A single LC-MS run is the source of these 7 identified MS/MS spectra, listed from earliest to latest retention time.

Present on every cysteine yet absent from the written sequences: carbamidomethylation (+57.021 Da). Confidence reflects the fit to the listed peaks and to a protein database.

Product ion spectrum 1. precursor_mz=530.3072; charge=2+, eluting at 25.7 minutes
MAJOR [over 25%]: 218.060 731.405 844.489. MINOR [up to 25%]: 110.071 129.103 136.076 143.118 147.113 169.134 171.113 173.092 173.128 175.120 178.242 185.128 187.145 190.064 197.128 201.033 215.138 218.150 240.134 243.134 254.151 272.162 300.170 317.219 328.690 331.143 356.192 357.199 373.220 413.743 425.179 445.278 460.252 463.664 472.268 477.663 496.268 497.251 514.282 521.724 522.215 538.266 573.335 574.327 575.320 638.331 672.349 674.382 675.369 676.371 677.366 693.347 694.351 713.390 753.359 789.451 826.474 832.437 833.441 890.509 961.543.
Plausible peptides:
1. VATLTEAGVAK	90%
Molecular formula: C46H82N12O16 | Theoretical neutral mass: 1058.5972 Da | Error: +2.5 ppm | Matched intensity: 11% | Backbone bonds with an ion: 8 of 10 | Measured neutral mass: 1058.600 Da | Order not shown by the fragments: V1-A2, A7-G8
Interpreted peaks: 129.103 [y1-H2O]; 143.118 [a2]; 147.113 [y1]; 171.113 [b2]; 218.150 [y2]; 254.151 [b3-H2O]; 272.162 [b3]; 317.219 [y3]; 445.278 [y5]; 574.327 [y6]; 675.369 [y7]
Apparently also in the isolation window: GCIGTISPTR (2+, m/z 531.27): 175.120 [y1]; 218.060 [b2]; 331.143 [b3]; 373.220 [y3]; 460.252 [y4]; 573.335 [y5]; 674.382 [y6]; 731.405 [y7]; 844.489 [y8]

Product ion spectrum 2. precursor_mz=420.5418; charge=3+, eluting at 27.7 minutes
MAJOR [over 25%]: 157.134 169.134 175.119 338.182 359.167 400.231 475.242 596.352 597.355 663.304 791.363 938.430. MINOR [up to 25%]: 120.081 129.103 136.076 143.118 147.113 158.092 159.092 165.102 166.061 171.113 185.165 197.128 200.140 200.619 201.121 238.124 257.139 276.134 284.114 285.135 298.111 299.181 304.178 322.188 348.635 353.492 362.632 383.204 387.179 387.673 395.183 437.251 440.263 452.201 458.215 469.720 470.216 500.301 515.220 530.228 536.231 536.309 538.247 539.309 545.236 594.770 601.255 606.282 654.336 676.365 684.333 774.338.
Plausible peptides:
1. AIHFQGMHYR	99%
Molecular formula: C57H82N18O13S | Theoretical neutral mass: 1258.6029 Da | Error: +0.5 ppm | Matched intensity: 40% | Backbone bonds with an ion: 8 of 9 | Measured neutral mass: 1258.604 Da | Order not shown by the fragments: A1-I2
Interpreted peaks: 120.081 [imm(F)]; 136.076 [imm(Y)]; 157.134 [a2]; 158.092 [y1-NH3]; 175.119 [y1]; 238.124 [y3++]; 304.178 [b3-H2O]; 322.188 [b3]; 338.182 [y2]; 359.167 [y8+++]; 387.673 [y6-NH3++]; 458.215 [y3-NH3]; 469.720 [y7++]; 470.216 [internal HFQG]; 475.242 [y3]; 538.247 [y8++]; 606.282 [y4]; 654.336 [b6]; 663.304 [y5]; 774.338 [y6-NH3]; 791.363 [y6]; 938.430 [y7]

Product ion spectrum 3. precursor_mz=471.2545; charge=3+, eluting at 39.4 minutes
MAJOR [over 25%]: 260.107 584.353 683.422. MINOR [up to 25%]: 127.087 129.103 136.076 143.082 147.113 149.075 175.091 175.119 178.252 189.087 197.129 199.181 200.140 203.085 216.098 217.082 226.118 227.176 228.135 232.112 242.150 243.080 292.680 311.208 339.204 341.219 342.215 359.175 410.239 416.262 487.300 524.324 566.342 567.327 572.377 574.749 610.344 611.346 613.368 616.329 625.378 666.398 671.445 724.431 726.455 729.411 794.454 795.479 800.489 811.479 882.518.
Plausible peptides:
1. AMVNNSGLTLHVR	90%
Molecular formula: C59H102N20O18S | Theoretical neutral mass: 1410.7402 Da | Error: +1.1 ppm | Matched intensity: 4% | Backbone bonds with an ion: 5 of 12 | Organism: Moorella thermoacetica | Measured neutral mass: 1410.742 Da | Order not shown by the fragments: A1-M2, V3-N5, G7-L8, T9-V12
Interpreted peaks: 175.091 [a2]; 175.119 [y1]; 203.085 [b2]; 625.378 [y5]; 795.479 [y7]; 882.518 [y8]
Apparently also in the isolation window: MQVPAGLAR (2+, m/z 471.76): 260.107 [b2]; 359.175 [b3]; 416.262 [y4]; 487.300 [y5]; 584.353 [y6]; 683.422 [y7]; 811.479 [y8]

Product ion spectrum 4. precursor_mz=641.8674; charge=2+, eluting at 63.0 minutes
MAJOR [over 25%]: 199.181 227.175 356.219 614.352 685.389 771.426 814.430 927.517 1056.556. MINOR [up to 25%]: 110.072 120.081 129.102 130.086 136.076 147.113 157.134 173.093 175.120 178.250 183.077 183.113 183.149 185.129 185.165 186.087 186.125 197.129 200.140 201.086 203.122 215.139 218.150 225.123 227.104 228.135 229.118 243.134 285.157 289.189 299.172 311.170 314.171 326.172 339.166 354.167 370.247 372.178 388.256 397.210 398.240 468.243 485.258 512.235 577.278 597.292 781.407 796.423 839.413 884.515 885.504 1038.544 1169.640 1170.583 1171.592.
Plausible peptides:
1. LLEIEAPEVAAK	99%
Molecular formula: C58H99N13O19 | Theoretical neutral mass: 1281.7180 Da | Error: +1.7 ppm | Matched intensity: 75% | Backbone bonds with an ion: 10 of 11 | Measured neutral mass: 1281.720 Da | Order not shown by the fragments: P7-E8
Interpreted peaks: 129.102 [y1-H2O]; 130.086 [y1-NH3]; 147.113 [y1]; 173.093 [internal EA-CO]; 183.077 [internal EA-H2O]; 199.181 [a2]; 200.140 [y2-H2O]; 201.086 [internal EA]; 215.139 [internal LE-CO]; 218.150 [y2]; 225.123 [internal LE-H2O]; 227.104 [internal PE]; 227.175 [b2]; 229.118 [internal EV]; 243.134 [internal LE]; 289.189 [y3]; 314.171 [internal IEA]; 326.172 [internal PEV]; 354.167 [internal EIE-H2O]; 356.219 [b3]; 370.247 [y4-H2O]; 372.178 [internal EIE]; 388.256 [y4]; 397.210 [internal APEV]; 468.243 [internal PEVAA]; 485.258 [internal LEIE]; 614.352 [y6]; 685.389 [y7]; 796.423 [y8-H2O]; 814.430 [y8]; 927.517 [y9]; 1038.544 [y10-H2O]; 1056.556 [y10]; 1169.640 [y11]

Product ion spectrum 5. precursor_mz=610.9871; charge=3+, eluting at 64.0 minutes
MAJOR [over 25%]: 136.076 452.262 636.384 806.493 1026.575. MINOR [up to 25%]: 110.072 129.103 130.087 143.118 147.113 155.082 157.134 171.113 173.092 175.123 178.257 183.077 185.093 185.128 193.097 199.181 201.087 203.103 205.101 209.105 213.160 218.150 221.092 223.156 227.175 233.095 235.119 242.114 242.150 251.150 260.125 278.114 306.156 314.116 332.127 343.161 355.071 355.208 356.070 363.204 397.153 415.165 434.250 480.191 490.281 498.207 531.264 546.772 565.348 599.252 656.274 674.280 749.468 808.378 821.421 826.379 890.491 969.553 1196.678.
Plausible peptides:
1. EAMTTTGIGYGIAIPHAK	99%
Molecular formula: C81H131N21O25S | Theoretical neutral mass: 1829.9346 Da | Error: +2.7 ppm | Matched intensity: 83% | Backbone bonds with an ion: 13 of 17 | Measured neutral mass: 1829.939 Da | Order not shown by the fragments: E1-A2, G7-I8
Interpreted peaks: 110.072 [imm(H)]; 129.103 [y1-H2O]; 130.087 [y1-NH3]; 136.076 [imm(Y)]; 143.118 [internal GI-CO]; 147.113 [y1]; 157.134 [internal IA-CO]; 171.113 [internal GI]; 173.092 [a2]; 183.077 [b2-H2O]; 185.093 [internal TT-H2O]; 185.128 [internal IA]; 193.097 [internal GY-CO]; 201.087 [b2]; 203.103 [internal TT]; 205.101 [internal MT-CO]; 209.105 [internal HA]; 218.150 [y2]; 221.092 [internal GY]; 233.095 [internal MT]; 235.119 [internal PH]; 242.114 [internal TTG-H2O]; 242.150 [internal GIA]; 260.125 [internal TTG]; 278.114 [internal GYG]; 306.156 [internal PHA]; 314.116 [b3-H2O]; 332.127 [b3]; 355.208 [y3]; 415.165 [b4-H2O]; 434.250 [y4-H2O]; 452.262 [y4]; 565.348 [y5]; 636.384 [y6]; 674.280 [b7-H2O]; 749.468 [y7]; 806.493 [y8]; 969.553 [y9]; 1026.575 [y10]; 1196.678 [y12]

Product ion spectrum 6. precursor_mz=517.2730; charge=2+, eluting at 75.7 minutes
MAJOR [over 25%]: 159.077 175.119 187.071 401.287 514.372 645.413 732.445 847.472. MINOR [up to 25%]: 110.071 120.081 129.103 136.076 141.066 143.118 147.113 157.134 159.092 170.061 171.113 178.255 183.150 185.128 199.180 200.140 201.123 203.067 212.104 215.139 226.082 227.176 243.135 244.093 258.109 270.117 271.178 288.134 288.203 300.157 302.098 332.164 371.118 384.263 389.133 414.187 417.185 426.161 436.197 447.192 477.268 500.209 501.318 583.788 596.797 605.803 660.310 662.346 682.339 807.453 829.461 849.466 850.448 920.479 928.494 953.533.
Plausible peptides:
1. DADSMLLLR	99%
Molecular formula: C43H76N12O15S | Theoretical neutral mass: 1032.5274 Da | Error: +3.9 ppm | Matched intensity: 64% | Backbone bonds with an ion: 7 of 8 | Measured neutral mass: 1032.531 Da | Order not shown by the fragments: D1-A2
Interpreted peaks: 159.077 [a2]; 175.119 [y1]; 187.071 [b2]; 199.180 [internal LL-CO]; 203.067 [internal DS]; 227.176 [internal LL]; 271.178 [y2-NH3]; 288.203 [y2]; 302.098 [b3]; 332.164 [internal SML]; 371.118 [b4-H2O]; 384.263 [y3-NH3]; 389.133 [b4]; 401.287 [y3]; 447.192 [internal DSML]; 514.372 [y4]; 645.413 [y5]; 732.445 [y6]; 829.461 [y7-H2O]; 847.472 [y7]

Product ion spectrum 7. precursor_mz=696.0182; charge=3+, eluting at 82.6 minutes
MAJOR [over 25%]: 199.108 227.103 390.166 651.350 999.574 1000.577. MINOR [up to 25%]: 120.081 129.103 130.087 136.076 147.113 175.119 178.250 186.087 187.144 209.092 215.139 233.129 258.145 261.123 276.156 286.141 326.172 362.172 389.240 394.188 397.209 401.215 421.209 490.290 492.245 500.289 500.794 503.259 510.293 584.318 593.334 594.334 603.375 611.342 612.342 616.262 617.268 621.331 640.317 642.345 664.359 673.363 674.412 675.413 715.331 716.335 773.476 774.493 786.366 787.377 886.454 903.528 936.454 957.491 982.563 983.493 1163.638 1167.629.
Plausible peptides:
1. LGDYVNAGEPLAVFHVNDR	90%
Molecular formula: C93H140N26O29 | Theoretical neutral mass: 2085.0280 Da | Error: +2.3 ppm | Matched intensity: 16% | Backbone bonds with an ion: 7 of 18 | Measured neutral mass: 2085.033 Da | Order not shown by the fragments: L1-D3, Y4-E9, P10-L11, V13-F14, V16-D18
Interpreted peaks: 120.081 [imm(F)]; 136.076 [imm(Y)]; 175.119 [y1]; 258.145 [a3]; 286.141 [b3]; 397.209 [internal GEPL]; 503.259 [y4]; 584.318 [y10++]; 640.317 [y5]; 886.454 [y7]; 957.491 [y8]; 1167.629 [y10]

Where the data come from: The analysed material came from Moorella thermoacetica ATCC 39073. The sample: strain: ATCC 39073. Digest: trypsin. Spectra from Orbitrap Fusion Lumos, fragmentation method HCD.